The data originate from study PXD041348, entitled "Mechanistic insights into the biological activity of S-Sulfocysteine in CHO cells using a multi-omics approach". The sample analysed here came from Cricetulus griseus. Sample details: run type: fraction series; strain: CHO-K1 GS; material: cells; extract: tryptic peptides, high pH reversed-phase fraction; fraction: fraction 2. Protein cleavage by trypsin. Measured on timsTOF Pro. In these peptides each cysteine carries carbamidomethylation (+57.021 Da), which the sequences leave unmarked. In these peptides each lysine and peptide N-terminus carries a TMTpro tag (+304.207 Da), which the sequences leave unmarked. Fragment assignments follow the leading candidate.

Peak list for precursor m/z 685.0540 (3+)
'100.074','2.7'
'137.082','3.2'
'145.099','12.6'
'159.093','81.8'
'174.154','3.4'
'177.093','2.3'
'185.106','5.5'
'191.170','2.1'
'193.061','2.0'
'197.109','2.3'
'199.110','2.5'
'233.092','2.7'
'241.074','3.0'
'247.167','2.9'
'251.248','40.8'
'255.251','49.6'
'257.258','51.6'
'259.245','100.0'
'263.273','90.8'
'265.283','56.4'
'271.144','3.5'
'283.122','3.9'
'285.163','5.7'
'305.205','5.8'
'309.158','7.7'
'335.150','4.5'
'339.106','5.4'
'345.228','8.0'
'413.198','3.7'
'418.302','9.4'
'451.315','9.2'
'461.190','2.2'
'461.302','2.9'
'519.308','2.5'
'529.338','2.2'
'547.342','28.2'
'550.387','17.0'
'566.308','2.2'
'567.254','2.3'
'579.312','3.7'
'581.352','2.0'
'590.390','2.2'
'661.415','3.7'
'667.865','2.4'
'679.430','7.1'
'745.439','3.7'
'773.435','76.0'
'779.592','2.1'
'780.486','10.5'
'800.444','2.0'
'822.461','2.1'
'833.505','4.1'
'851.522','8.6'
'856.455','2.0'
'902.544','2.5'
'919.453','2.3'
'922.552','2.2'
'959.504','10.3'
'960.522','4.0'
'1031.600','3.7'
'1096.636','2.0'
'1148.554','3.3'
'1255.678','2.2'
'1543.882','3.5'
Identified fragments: 159.093 -> imm W, 418.302 -> b1+, 451.315 -> y1+, 529.338 -> b2-H2O+, 547.342 -> b2+, 550.387 -> y2+, 661.415 -> y3-H2O+, 679.430 -> y3+, 745.439 -> a4+, 773.435 -> b4+, 780.486 -> y4+, 833.505 -> y5-H2O+, 851.522 -> y5+, 922.552 -> y6+, 959.504 -> b5+, 1255.678 -> b9-H2O+
Best match: LEPEWATAATEVK (confident, 99%)
Modifications: only the fixed ones
Calculated monoisotopic mass: 2052.1389 Da
Error: +0.6 ppm
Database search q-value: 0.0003
Peptide ends: one end was not made by the enzyme
Residues the ladder does not order: P3-E4, A6-T7